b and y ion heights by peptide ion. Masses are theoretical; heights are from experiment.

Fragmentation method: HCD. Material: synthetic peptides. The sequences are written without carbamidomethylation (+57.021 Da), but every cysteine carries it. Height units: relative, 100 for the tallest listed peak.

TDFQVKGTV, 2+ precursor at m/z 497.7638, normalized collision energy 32
118.086	25	y1
217.082	100	b2
219.134	9	y2
316.192	2	y6^2
364.150	13	b3
389.727	16	y7^2
404.250	93	y4
439.224	1	b8^2
492.209	13	b4
503.319	85	y5
591.277	6	b5
631.377	31	y6
776.394	9	b7
778.446	39	y7
877.441	6	b8
893.473	9	y8

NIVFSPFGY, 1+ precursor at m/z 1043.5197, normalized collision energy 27
228.134	20	b2
239.103	1	y2
327.203	30	b3
386.171	7	y3
474.271	10	b4
483.224	100	y4
561.303	12	b5
570.256	40	y5
658.356	2	b6
717.324	9	y6
805.424	2	b7
816.393	4	y7
862.446	2	b8

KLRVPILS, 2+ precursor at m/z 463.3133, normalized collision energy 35
106.050	20	y1
219.134	41	y2
242.186	4	b2
249.182	2	b4^2
297.708	34	b5^2
354.250	84	b6^2
398.287	8	b3
410.792	41	b7^2
429.271	3	y4
497.356	12	b4
594.409	6	b5
684.440	7	y6
707.493	100	b6
797.524	13	y7
820.577	12	b7

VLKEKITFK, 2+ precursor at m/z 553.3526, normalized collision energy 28
147.113	36	y1
213.160	21	b2
294.181	27	y2
341.255	3	b3
395.229	11	y3
447.276	100	y7^2
470.297	9	b4
503.818	82	y8^2
508.313	9	y4
598.392	4	b5
636.408	15	y5
711.476	5	b6
765.451	66	y6
812.524	7	b7
893.545	96	y7
959.592	12	b8
1006.630	14	y8

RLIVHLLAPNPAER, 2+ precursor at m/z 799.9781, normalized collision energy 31
175.119	100	y1
270.192	5	b2
423.290	6	b7^2
458.808	7	b8^2
472.251	19	y4
482.345	6	b4
564.356	20	b10^2
612.882	7	b11^2
619.404	14	b5
648.401	8	b12^2
683.347	27	y6
712.922	13	b13^2
721.928	8	y13^2
732.488	8	b6
754.384	23	y7
845.572	18	b7
867.468	22	y8
916.609	34	b8
980.552	22	y9
1117.611	24	y10
1127.705	23	b10
1216.680	10	y11
1295.795	7	b12
1329.764	12	y12
1424.837	42	b13
1442.848	23	y13

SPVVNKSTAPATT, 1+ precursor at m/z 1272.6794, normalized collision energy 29
185.092	1	b2
284.160	15	b3
383.229	15	b4
389.203	4	y4
460.240	1	y5
497.272	17	b5
625.367	22	b6
712.399	21	b7
776.415	12	y8
813.446	17	b8
884.484	100	b9
890.458	11	y9
981.536	4	b10
989.526	6	y10
1052.573	8	b11
1088.595	1	y11
1153.621	13	b12

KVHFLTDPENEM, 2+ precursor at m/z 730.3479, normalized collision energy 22
150.058	5	y1
228.171	3	b2
279.101	5	y2
365.230	11	b3
393.144	10	y3
512.298	9	b4
522.186	1	y4
534.280	5	b9^2
591.301	25	b10^2
619.239	51	y5
625.382	12	b5
655.822	100	b11^2
726.430	10	b6
734.266	8	y6
835.314	5	y7
841.457	53	b7
948.398	5	y8
1067.552	17	b9
1095.466	5	y9
1181.595	12	b10
1232.525	2	y10
1310.638	2	b11

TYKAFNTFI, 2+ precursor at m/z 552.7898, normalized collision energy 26
132.102	42	y1
265.118	17	b2
279.170	52	y2
380.218	3	y3
393.213	3	b3
413.708	30	b7^2
464.250	33	b4
487.243	5	b8^2
494.261	3	y4
611.319	13	b5
641.329	2	y5
712.366	2	y6
725.362	19	b6
826.409	100	b7
840.461	32	y7
973.478	27	b8
1003.525	1	y8

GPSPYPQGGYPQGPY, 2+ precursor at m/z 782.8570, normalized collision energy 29
155.081	37	b2
182.081	28	y1
242.114	8	b3
279.134	100	y2
336.155	63	y3
339.166	8	b4
464.214	4	y4
502.230	37	b5
561.267	100	y5
724.330	6	y6
727.341	18	b7
784.362	8	b8
838.373	6	y8
841.384	7	b9
1004.447	38	b10
1063.484	43	y10
1229.559	17	b12
1286.580	17	b13

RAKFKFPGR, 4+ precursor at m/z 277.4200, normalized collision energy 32
165.100	15	y3^2
175.119	62	y1
228.146	41	b2
232.140	87	y2
252.158	5	b4^2
302.682	2	y5^2
316.206	6	b5^2
329.193	100	y3
356.240	24	b3
389.740	1	b6^2
476.262	31	y4
503.309	10	b4
604.357	9	y5
631.404	6	b5